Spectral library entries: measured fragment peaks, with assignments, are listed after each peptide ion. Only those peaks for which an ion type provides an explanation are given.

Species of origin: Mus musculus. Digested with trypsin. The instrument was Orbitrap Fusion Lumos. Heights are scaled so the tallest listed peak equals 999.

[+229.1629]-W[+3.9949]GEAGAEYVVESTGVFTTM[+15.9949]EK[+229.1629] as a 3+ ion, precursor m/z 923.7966
102.055 55 immonium E
120.081 113 immonium F
136.076 598 immonium Y
171.149 40 internal-VV-28
199.144 49 internal-VV
201.087 38 internal-EA
201.123 49 internal-VE-28
229.118 93 internal-VE
230.170 248 tag ion
258.108 32 internal-GEA
376.276 355 y1
377.204 35 y4^2+
420.244 55 b1
505.318 276 y2
588.356 142 y3-64
606.308 138 b3
652.353 127 y3
677.345 116 b4
689.403 209 y4-64
734.367 151 b5
753.401 171 y4
777.408 38 a6
790.451 259 y5-64
805.404 229 b6
854.449 182 y5
906.452 68 a7
934.447 999 b7
937.519 353 y6-64
1001.517 210 y6
1036.587 49 y7-64
1037.591 53 y7-64 13C
1069.514 69 a8
1093.608 140 y8-64
1094.611 142 y8-64 13C
1097.510 619 b8
1157.606 73 y8
1158.610 80 y8 13C
1168.581 33 a9
1194.657 44 y9-64
1196.577 273 b9
1197.581 298 b9 13C
1281.687 39 y10-64
1295.646 82 b10
1296.649 101 b10 13C
Est. probability: 90%